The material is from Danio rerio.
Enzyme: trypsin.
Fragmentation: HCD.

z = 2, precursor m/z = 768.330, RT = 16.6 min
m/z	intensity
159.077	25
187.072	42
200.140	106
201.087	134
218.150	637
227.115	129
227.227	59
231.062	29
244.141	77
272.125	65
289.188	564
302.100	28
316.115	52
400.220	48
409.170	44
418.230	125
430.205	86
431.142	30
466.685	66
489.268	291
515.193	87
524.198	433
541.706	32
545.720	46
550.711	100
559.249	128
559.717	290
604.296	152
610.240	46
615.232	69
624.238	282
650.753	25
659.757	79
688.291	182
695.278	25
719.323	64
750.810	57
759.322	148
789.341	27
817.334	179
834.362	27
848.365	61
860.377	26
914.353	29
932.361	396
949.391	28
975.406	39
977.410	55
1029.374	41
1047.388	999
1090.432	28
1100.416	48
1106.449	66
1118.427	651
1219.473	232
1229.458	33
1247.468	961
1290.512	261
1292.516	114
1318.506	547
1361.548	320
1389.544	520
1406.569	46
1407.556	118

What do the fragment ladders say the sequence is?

The precursor, m/z 768.330 with charge state 2+, has neutral mass 1534.645 Da.

Stepping through the y ions from the C-terminus, beginning from water plus a proton (19.018):
y2 218.150: +199.132 = a gap, perhaps A + K
y3 289.188: +71.038 = A
y4 418.230: +129.042 = E
y5 489.268: +71.038 = A
y6 604.296: +115.028 = D
y7 719.323: +115.027 = D
y8 848.365: +129.042 = E
y9 977.410: +129.045 = E
y10 1106.449: +129.039 = E
y? 1292.516: +186.067 = a gap, perhaps W, or A + D, or E + G
Whole peptide (MH+) minus the last y ion: 243.14 = a gap, perhaps D + K, or R + S

b ions read from the N-terminal end; the starting point is a proton (1.007):
b2 244.141: +243.134 = a gap, perhaps D + K, or R + S
b? 430.205: +186.064 = a gap, perhaps W, or A + D, or E + G
b? 559.249: +129.044 = E
b? 688.291: +129.042 = E
b? 817.334: +129.043 = E
b? 932.361: +115.027 = D
b? 1047.388: +115.027 = D
b? 1118.427: +71.039 = A
b? 1247.468: +129.041 = E
b? 1318.506: +71.038 = A
b? 1389.544: +71.038 = A
Remaining mass between the last b ion and MH+ - H2O: 128.10 = K

Result: [gap 243.134][gap 186.064]EEEDDAEAAK, incomplete where a mass is shown.

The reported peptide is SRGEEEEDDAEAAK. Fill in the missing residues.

243.134 = SR (calculated 243.133)
186.064 = GE (calculated 186.064)
The peptide's calculated mass is 1534.638 Da.

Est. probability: 99%
Ion assignments: 159.077 is internal GE-CO | 187.072 is internal GE | 200.140 is y2-H2O+ | 201.087 is internal AE | 218.150 is y2+ | 227.115 is b2-NH3+ | 231.062 is internal DD | 244.141 is b2+ | 272.125 is internal AEA | 289.188 is y3+ | 302.100 is internal DDA | 316.115 is internal GEE | 400.220 is y4-H2O+ | 409.170 is b7++ | 418.230 is y4+ | 430.205 is b4+ | 431.142 is internal EDDA | 466.685 is b8++ | 489.268 is y5+ | 515.193 is b9-H2O++ | 524.198 is b9++ | 550.711 is b10-H2O++ | 559.249 is b5+ | 559.717 is b10++ | 604.296 is y6+ | 615.232 is b11-H2O++ | 624.238 is b11++ | 650.753 is b12-H2O++ | 659.757 is b12++ | 688.291 is b6+ | 695.278 is b13++ | 719.323 is y7+ | 759.322 is parent-H2O++ | 789.341 is a7+ | 817.334 is b7+ | 848.365 is y8+ | 914.353 is b8-H2O+ | 932.361 is b8+ | 977.410 is y9+ | 1029.374 is b9-H2O+ | 1047.388 is b9+ | 1090.432 is a10+ | 1100.416 is b10-H2O+ | 1106.449 is y10+ | 1118.427 is b10+ | 1219.473 is a11+ | 1229.458 is b11-H2O+ | 1247.468 is b11+ | 1290.512 is a12+ | 1292.516 is y12+ | 1318.506 is b12+ | 1361.548 is a13+ | 1389.544 is b13+